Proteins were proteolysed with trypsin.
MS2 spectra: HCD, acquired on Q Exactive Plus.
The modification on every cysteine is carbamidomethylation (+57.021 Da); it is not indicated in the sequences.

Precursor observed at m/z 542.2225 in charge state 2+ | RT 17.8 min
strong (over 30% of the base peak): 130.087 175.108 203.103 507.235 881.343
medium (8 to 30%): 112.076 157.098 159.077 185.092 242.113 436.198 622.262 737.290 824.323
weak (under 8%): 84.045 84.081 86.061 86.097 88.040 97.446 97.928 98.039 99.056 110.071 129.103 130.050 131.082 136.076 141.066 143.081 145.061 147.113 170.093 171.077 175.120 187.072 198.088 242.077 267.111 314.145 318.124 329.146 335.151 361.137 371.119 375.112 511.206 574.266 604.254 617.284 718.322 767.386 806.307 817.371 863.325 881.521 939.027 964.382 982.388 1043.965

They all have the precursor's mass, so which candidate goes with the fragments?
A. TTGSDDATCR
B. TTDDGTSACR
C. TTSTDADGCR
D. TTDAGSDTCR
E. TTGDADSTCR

A (TTGSDDATCR).

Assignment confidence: very high
Marked peaks: 175.120 (y1) | 335.151 (y2) | 436.198 (y3) | 507.235 (y4) | 622.262 (y5) | 737.290 (y6) | 824.323 (y7) | 881.343 (y8) | 982.388 (y9) | 203.103 (b2) | 318.124 (y2-NH3) | 604.254 (y5-H2O) | 806.307 (y7-H2O) | 863.325 (y8-H2O) | 964.382 (y9-H2O) | 185.092 (b2-H2O) | 242.113 (b3-H2O) | 329.146 (b4-H2O) | 175.108 (a2) | 131.082 (internal TG-CO) | 141.066 (internal TG-H2O) | 145.061 (internal GS) | 159.077 (internal TG) | 187.072 (internal DA) | 361.137 (internal TGSD) | 88.040 (Imm-D)